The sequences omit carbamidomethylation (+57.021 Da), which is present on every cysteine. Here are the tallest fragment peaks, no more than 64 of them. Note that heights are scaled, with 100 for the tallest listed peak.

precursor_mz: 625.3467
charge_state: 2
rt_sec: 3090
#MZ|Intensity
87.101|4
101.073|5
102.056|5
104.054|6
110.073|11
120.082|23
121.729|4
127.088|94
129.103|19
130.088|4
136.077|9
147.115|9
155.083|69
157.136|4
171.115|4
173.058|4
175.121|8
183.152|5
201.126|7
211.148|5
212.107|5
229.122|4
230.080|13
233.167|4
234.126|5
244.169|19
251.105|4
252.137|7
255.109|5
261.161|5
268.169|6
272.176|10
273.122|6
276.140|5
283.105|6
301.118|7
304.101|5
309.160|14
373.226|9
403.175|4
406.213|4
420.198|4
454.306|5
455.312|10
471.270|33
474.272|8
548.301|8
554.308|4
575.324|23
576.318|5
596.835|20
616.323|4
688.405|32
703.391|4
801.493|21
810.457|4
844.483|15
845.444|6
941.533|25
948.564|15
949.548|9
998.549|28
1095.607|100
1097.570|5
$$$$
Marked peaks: 175.121 [y1 +R], 272.176 [y2 +P], 373.226 [y3 +T], 844.483 [y7], 941.533 [y8 +P], 471.270 [y8 2+], 998.549 [y9 +G], 1095.607 [y10 +P], 548.301 [y10 2+], 596.835 [y11 2+ +P], 155.083 [b2 +GP], 252.137 [b3 +P], 309.160 [b4 +G], 406.213 [b5 +P], 234.126 [b3-H2O], 127.088 [a2], 120.082 [immonium F]
Putative peptide: GPPGPPFNITPR
Est. probability: 99%
Other candidates: none
Mods: none | Matched intensity: 57% | Bond coverage: 8 of 11 | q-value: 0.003 | Precursor neutral mass: 1248.679 Da | Termini: one end was not made by the enzyme | Order not fixed by the main ion series: P6-I9

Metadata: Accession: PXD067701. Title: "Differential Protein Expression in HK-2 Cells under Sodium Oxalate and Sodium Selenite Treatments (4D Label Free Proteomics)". Sample organism: Homo sapiens. Protease for the digest: trypsin. The measurements used Q Exactive as the mass spectrometer and HCD for fragmentation.